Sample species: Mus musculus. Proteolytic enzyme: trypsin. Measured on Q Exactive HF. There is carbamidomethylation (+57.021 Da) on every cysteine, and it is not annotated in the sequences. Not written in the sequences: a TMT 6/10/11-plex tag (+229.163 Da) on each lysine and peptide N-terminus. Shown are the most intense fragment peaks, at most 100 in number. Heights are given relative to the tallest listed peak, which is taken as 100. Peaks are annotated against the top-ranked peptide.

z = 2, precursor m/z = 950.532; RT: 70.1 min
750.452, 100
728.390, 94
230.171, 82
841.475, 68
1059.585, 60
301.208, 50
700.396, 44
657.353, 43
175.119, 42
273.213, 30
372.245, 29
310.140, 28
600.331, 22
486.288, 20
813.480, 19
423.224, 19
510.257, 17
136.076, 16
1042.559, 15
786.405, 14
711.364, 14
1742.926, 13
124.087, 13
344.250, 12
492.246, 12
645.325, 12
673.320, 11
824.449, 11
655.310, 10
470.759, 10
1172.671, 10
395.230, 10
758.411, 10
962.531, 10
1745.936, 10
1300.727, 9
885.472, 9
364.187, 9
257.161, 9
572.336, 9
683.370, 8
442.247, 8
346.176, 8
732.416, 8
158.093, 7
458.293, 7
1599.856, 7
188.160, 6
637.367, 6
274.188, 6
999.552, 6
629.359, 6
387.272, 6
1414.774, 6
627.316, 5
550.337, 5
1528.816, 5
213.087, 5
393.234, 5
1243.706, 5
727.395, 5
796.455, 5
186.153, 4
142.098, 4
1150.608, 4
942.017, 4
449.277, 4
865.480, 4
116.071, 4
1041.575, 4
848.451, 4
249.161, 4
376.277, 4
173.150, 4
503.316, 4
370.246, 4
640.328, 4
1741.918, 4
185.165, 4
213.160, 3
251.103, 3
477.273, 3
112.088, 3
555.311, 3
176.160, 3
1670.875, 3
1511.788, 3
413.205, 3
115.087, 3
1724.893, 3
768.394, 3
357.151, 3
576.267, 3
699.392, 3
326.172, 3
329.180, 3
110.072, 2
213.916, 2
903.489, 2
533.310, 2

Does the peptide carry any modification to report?
No, there is none to report.

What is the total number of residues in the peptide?
The peptide is 16 residues long.

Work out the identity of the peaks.
112.088 (imm R-NH3) | 136.076 (imm Y) | 158.093 (y1-NH3) | 175.119 (y1) | 185.165 (internal IV-CO) | 213.087 (internal PD) | 213.160 (internal IV) | 230.171 (intact tag) | 251.103 (internal SY) | 257.161 (y2-NH3) | 273.213 (a1) | 274.188 (y2) | 301.208 (b1) | 310.140 (internal PPD) | 326.172 (internal PDL) | 344.250 (a2) | 346.176 (internal LSY-H2O) | 357.151 (internal ANNG) | 364.187 (internal LSY) | 370.246 (y3-NH3) | 372.245 (b2) | 387.272 (y3) | 413.205 (internal PDLS) | 423.224 (internal LPPD) | 458.293 (a3) | 477.273 (internal LSYI) | 486.288 (b3) | 510.257 (internal PPDLS) | 533.310 (y4-NH3) | 550.337 (y4) | 572.336 (a4) | 576.267 (internal PDLSY) | 600.331 (b4) | 629.359 (a5) | 637.367 (y5) | 640.328 (b5-NH3) | 657.353 (b5) | 673.320 (internal PPDLSY) | 700.396 (a6) | 711.364 (b6-NH3) | 728.390 (b6) | 750.452 (y6) | 813.480 (a7) | 824.449 (b7-NH3) | 841.475 (b7) | 848.451 (y7-NH3) | 865.480 (y7) | 942.017 (prec-NH3^2+) | 962.531 (y8) | 1041.575 (y9-H2O) | 1042.559 (y9-NH3) | 1059.585 (y9) | 1150.608 (b10) | 1172.671 (y10) | 1243.706 (y11) | 1300.727 (y12) | 1414.774 (y13) | 1511.788 (y14-NH3) | 1528.816 (y14) | 1599.856 (y15)

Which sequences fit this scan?
AANNGALPPDLSYIVR - very strong, 99%

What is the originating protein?
Cytochrome c1, heme protein, mitochondrial (Cyc1, Q9D0M3), residues 187 to 202.

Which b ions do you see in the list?
b1, b2, b3, b4, b5, b6, b7 and b10.